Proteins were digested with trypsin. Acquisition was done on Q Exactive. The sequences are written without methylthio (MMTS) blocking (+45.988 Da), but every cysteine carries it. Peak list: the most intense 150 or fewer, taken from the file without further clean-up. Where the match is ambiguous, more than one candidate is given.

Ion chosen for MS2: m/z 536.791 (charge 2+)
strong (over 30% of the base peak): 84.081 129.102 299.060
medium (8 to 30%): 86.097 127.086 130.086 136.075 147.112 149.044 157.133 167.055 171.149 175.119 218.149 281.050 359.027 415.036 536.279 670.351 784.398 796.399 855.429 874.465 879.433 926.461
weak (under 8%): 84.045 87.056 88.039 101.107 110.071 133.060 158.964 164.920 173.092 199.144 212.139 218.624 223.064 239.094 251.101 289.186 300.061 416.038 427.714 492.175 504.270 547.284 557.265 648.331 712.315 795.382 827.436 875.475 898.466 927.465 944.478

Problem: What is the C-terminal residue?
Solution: Lysine, i.e. K.

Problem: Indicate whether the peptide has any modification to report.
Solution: The answer is no.

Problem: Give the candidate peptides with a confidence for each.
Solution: AREEALNAAK (confident, 99%)

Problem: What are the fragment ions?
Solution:
147.112 y_1
218.149 y_2
289.186 y_3
557.265 b_5
670.351 b_6
784.398 b_7
855.429 b_8
926.461 b_9
129.102 y_1-H2O
130.086 y_1-NH3
827.436 a_8
898.466 a_9
84.045 immonium E-H2O
84.081 immonium K-NH3
86.097 immonium L/I
87.056 immonium N
101.107 immonium K
927.465 b_9 isotope

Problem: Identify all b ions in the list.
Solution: b5, b6, b7, b8 and b9.

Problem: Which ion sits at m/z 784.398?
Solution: m/z 784.398 is assigned as b_7, that is, the first 7 residues (AREEALN), charge 1+.